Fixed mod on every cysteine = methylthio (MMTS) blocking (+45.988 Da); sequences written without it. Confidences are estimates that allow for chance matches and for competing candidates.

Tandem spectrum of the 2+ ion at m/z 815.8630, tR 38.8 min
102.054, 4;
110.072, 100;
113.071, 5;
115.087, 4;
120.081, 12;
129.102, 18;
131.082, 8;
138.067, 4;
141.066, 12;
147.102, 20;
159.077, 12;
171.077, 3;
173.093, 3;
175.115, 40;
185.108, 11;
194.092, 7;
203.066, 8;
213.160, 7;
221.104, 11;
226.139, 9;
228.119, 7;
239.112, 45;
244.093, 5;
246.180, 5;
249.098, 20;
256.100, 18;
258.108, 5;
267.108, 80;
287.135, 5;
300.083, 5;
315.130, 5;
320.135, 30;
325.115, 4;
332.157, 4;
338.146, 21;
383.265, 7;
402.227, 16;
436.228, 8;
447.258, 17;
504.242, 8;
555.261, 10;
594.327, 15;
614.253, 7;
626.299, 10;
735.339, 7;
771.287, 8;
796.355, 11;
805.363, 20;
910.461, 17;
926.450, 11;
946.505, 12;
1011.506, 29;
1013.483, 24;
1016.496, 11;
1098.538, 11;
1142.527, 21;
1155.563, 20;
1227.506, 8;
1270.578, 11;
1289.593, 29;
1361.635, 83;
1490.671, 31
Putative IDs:
1) GTDSDGSTTSQFSNVK (0.99)
PTMs: none
Chemical formula: C65H103N19O30
Theoretical neutral mass: 1629.7118 Da
Matched intensity: 18%
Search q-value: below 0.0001
Observed mass: 1629.711 Da
Matched peaks: imm. F (120.081); y_1-H2O (129.102); a_2 (131.082); b_2-H2O (141.066); b_2 (159.077); y_2 (246.180); y_4 (447.258); y_5 (594.327); y_8 (910.461); y_9 (1011.506); y_10 (1098.538); y_11 (1155.563); y_12 (1270.578)

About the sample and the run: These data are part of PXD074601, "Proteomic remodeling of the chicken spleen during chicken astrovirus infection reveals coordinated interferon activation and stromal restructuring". The sample is from Gallus gallus. Cleavage enzyme: trypsin. Spectrometer: Q Exactive.